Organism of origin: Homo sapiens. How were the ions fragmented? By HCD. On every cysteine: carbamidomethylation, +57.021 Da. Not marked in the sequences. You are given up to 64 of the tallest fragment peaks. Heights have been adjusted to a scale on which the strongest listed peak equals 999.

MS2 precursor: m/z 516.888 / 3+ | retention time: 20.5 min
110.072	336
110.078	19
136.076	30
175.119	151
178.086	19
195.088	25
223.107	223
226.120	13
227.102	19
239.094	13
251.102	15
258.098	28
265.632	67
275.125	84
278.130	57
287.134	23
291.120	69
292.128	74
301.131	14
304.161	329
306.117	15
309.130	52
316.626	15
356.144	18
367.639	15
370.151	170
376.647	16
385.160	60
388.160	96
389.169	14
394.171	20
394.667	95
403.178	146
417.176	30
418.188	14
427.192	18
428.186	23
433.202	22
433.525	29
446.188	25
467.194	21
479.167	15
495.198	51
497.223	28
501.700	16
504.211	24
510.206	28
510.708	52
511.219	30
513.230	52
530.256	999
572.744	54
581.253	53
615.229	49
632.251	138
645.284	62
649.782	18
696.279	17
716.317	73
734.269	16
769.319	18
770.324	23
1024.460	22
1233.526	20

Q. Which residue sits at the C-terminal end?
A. Arginine [R].

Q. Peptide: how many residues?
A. It has 13 residues.

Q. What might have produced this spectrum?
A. SYHHGNHADPEER, probability 0.99

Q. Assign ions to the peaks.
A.
- y1, 175.119
- y2, 304.161
- y3, 433.202
- y4, 530.256
- y4^2, 265.632
- y5, 645.284
- y6, 716.317
- y7^2, 427.192
- y10^2, 581.253
- y11^2, 649.782
- y11^3, 433.525
- b2, 251.102
- b3, 388.160
- b6, 696.279
- b7^2, 417.176
- b9^2, 510.206
- y2-17, 287.134
- y4-17, 513.230
- y7-18^2, 418.188
- y9-17^2, 504.211
- y10-17^2, 572.744
- b3-18, 370.151
- b9-17^2, 501.700
- a2, 223.107
- precursor-17^3, 511.219
- int. HG, 195.088
- int. PE, 227.102
- int. HH, 275.125
- int. YH, 301.131
- int. HGN, 309.130
- int. PEE, 356.144
- int. HHGN, 446.188
- imm H, 110.072
- imm Y, 136.076